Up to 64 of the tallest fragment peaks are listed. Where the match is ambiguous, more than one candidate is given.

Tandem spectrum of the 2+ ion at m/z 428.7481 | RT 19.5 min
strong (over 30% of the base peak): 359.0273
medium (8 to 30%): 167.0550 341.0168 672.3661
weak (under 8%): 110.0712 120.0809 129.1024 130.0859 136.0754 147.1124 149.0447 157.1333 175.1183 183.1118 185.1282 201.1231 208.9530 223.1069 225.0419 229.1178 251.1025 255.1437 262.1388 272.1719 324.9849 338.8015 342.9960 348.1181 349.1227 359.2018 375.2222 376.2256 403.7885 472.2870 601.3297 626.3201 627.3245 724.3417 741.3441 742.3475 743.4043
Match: IAAELSPR
Confidence: firm
Mods: none | Chemical formula: C37H65N11O12 | Monoisotopic mass: 855.4814 Da | Explained intensity: 17% | Cleavages seen: 7 of 7 | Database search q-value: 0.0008 | Neutral mass: 855.482 Da
Ions assigned:
157.1333	a2
175.1183	y1
185.1282	b2
255.1437	y2-NH3
272.1719	y2
359.2018	y3
472.2870	y4
601.3297	y5
672.3661	y6
743.4043	y7

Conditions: Proteins were proteolysed with trypsin. Spectra from Q Exactive, fragmentation method HCD.